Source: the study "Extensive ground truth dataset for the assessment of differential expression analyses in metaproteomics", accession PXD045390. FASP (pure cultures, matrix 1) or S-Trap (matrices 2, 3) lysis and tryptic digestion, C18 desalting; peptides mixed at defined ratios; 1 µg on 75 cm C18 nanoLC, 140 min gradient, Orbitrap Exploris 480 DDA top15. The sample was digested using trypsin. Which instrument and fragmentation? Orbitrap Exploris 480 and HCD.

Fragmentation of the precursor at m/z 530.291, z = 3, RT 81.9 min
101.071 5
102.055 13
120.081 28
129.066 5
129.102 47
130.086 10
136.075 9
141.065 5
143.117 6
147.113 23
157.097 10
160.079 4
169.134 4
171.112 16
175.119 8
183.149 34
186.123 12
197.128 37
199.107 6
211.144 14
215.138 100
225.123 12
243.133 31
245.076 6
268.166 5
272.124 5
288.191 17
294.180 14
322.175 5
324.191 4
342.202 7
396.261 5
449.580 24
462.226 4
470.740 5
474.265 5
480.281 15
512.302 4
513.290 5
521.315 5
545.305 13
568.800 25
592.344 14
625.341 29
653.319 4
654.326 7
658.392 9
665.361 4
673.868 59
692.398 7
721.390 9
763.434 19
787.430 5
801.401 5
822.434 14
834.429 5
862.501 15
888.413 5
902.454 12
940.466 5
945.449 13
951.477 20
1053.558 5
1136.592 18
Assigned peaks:
y1 +K	147.113
y2 +F	294.180
y5 +ANL	592.344
y6 +E	721.390
y7 +T	822.434
y8 +E	951.477
y10 +GK	1136.592
y10++	568.800
y11++ +L	625.341
y12++ +P	673.868
y12+++	449.580
b2 +EL	243.133
y1-H2O	129.102
y1-NH3	130.086
y12-NH3++	665.361
b2-H2O	225.123
b3-H2O	322.175
a1	102.055
a2	215.138
int. LG-CO	143.117
int. LG	171.112
int. LP-CO	183.149
int. GK	186.123
int. LP	211.144
int. PLG	268.166
int. PLGK	396.261
imm. F	120.081
Assignment: ELPLGKETEANLFK (very strong)
Molecular formula: C72H117N17O23
Bond coverage: 9 of 13
Order not shown by the fragments: E1-L2, G5-K6, A10-L12